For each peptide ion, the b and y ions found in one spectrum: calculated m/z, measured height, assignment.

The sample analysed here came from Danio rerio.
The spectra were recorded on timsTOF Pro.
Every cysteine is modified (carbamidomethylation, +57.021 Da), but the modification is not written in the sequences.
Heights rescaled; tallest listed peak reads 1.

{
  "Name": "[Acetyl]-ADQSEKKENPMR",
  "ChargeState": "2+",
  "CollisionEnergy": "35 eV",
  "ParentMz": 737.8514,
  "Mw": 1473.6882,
  "peaks": [[306.16,0.24,"y2"],[357.14,0.42,"b3"],[403.21,0.32,"y3"],[444.17,0.35,"b4"],[517.26,0.92,"y4"],[646.30,1.00,"y5"],[701.31,0.38,"b6"],[774.39,0.44,"y6"],[829.41,0.27,"b7"],[902.49,0.18,"y7"],[958.45,0.11,"b8"],[1031.53,0.17,"y8"],[1072.49,0.38,"b9"],[1118.56,0.15,"y9"]]
}

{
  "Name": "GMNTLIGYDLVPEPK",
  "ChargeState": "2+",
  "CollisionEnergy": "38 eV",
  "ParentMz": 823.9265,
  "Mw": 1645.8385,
  "peaks": [[244.17,1.00,"y2"],[303.11,0.41,"b3"],[373.21,0.56,"y3"],[404.16,0.12,"b4"],[470.26,0.76,"y4"],[517.24,0.09,"b5"],[569.33,0.65,"y5"],[630.33,0.53,"b6"],[682.41,0.65,"y6"],[687.35,0.09,"b7"],[797.44,0.39,"y7"],[850.41,0.46,"b8"],[960.50,0.53,"y8"],[965.44,0.32,"b9"],[1017.53,0.27,"y9"],[1078.52,0.09,"b10"],[1130.61,0.67,"y10"],[1177.59,0.11,"b11"],[1243.69,0.35,"y11"],[1344.74,0.11,"y12"]]
}

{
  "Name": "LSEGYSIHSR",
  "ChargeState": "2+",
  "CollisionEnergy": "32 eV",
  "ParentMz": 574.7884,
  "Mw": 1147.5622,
  "peaks": [[262.15,0.34,"y2"],[399.21,0.59,"y3"],[512.29,0.37,"y4"],[599.33,1.00,"y5"],[637.28,0.09,"b6"],[762.39,0.06,"y6"],[819.41,0.06,"y7"],[948.45,0.26,"y8"],[1035.49,0.15,"y9"]]
}

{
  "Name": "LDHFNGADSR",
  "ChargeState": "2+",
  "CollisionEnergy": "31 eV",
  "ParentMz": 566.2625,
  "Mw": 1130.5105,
  "peaks": [[229.12,0.03,"b2"],[262.15,0.36,"y2"],[366.18,0.73,"b3"],[377.18,0.17,"y3"],[448.22,0.06,"y4"],[505.24,0.30,"y5"],[513.25,0.13,"b4"],[619.28,1.00,"y6"],[627.29,0.10,"b5"],[684.31,0.09,"b6"],[755.35,0.15,"b7"],[766.35,0.93,"y7"],[870.37,0.17,"b8"],[903.41,0.12,"y8"],[957.41,0.06,"b9"],[1018.43,0.06,"y9"]]
}

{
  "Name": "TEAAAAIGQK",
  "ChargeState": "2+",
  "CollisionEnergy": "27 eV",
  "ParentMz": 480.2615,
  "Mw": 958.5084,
  "peaks": [[231.10,0.28,"b2"],[275.17,0.22,"y2"],[302.13,0.76,"b3"],[332.19,0.33,"y3"],[373.17,0.29,"b4"],[444.21,0.16,"b5"],[445.28,0.25,"y4"],[515.25,0.09,"b6"],[516.31,0.68,"y5"],[587.35,0.39,"y6"],[628.33,0.06,"b7"],[658.39,0.83,"y7"],[729.43,1.00,"y8"],[858.47,0.19,"y9"]]
}

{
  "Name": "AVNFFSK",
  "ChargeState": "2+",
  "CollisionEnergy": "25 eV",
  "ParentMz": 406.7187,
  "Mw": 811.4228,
  "peaks": [[234.14,0.28,"y2"],[285.16,0.09,"b3"],[381.21,1.00,"y3"],[432.22,0.08,"b4"],[528.28,0.49,"y4"],[642.32,0.60,"y5"],[741.39,0.28,"y6"]]
}